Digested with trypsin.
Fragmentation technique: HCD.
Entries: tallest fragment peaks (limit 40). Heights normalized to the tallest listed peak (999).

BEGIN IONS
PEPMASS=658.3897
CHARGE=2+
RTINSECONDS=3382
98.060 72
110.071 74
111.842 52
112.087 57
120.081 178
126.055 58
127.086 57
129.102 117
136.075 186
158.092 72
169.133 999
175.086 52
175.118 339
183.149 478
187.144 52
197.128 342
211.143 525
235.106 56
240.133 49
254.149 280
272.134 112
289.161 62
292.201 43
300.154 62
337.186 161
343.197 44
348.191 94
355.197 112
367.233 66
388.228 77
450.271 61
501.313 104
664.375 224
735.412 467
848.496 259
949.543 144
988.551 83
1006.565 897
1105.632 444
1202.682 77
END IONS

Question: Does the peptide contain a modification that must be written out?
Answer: No reportable modification.

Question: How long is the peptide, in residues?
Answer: 12 residues long.

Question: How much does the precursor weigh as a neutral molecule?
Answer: 1314.765 Da, which is the difference m/z − 1.00728 multiplied by 2.

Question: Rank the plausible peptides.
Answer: LPVGTIAYLVNR
How sure: 99%
Lower-ranked matches: none found

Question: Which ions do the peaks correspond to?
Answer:
112.09,immonium R-17
136.08,immonium Y
158.09,y1-17
169.13,internal PV-28
175.12,y1
183.15,a2
197.13,internal PV
211.14,b2
235.11,internal AY
254.15,internal PVG
272.13,y2-17
289.16,y2
292.20,b3-18
343.20,internal GTIA
348.19,internal IAY
355.20,internal PVGT
367.23,b4
388.23,y3
450.27,b5-18
501.31,y4
664.38,y5
735.41,y6
848.50,y7
949.54,y8
988.55,y9-18
1006.57,y9
1105.63,y10
1202.68,y11